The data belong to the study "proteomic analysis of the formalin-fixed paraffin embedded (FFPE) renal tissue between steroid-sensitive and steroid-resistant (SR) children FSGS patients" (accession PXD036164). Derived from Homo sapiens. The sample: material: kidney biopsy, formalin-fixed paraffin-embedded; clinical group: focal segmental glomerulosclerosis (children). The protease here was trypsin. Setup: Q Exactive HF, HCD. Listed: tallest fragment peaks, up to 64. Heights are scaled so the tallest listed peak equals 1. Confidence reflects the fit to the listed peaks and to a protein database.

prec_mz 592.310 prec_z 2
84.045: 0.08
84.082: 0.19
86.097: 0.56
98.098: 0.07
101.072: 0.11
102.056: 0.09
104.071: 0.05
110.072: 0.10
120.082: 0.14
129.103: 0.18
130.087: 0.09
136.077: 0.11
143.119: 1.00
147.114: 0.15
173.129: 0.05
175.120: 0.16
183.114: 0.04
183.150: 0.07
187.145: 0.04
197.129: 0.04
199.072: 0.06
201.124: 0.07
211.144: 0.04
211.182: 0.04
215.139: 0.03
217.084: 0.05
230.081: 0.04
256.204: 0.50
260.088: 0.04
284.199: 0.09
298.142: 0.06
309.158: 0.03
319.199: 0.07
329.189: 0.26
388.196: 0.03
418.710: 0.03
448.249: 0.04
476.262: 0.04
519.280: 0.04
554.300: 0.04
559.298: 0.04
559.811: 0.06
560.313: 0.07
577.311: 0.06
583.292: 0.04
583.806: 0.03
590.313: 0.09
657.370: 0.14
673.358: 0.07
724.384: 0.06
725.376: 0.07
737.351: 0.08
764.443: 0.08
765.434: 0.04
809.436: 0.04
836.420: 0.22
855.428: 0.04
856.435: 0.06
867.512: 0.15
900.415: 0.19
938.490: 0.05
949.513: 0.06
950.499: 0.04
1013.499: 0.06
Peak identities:
| m/z | ion |
|---|---|
| 147.114 | y1 +K |
| 319.199 | y3 +TA |
| 448.249 | y4 +E |
| 519.280 | y5 +A |
| 590.313 | y6 +A |
| 737.351 | y7 +M(+15.99) |
| 900.415 | y8 +Y |
| 1013.499 | y9 +L |
| 284.199 | b2 +(+57.02)-IL |
| 129.103 | y1-H2O |
| 130.087 | y1-NH3 |
| 201.124 | y2-NH3 |
| 673.358 | y7-CH4SO |
| 836.420 | y8-CH4SO |
| 143.119 | a1 |
| 256.204 | a2 |
| 560.313 | precursor-CH4SO++ |
| 84.045 | imm(E-H2O) |
| 84.082 | imm(K-NH3) |
| 86.097 | imm(L/I) |
| 102.056 | imm(E) |
| 136.077 | imm(Y) |
Proposed peptide: (+57.02)-ILYM(+15.99)AAETAK (prob. 90%)
Modified residues: carbamidomethylation on the N-terminus and oxidation on M4 | Molecular formula: C52H86N12O17S | Calculated monoisotopic mass: 1182.5955 Da | Backbone bonds with an ion: 8 of 9 | Protein match: Glycine N-acyltransferase (GLYAT, Q6IB77) | Location: 132-141 | Taxon: Homo sapiens | Precursor neutral mass: 1182.605 Da | Residues whose order the peaks leave open: T8-A9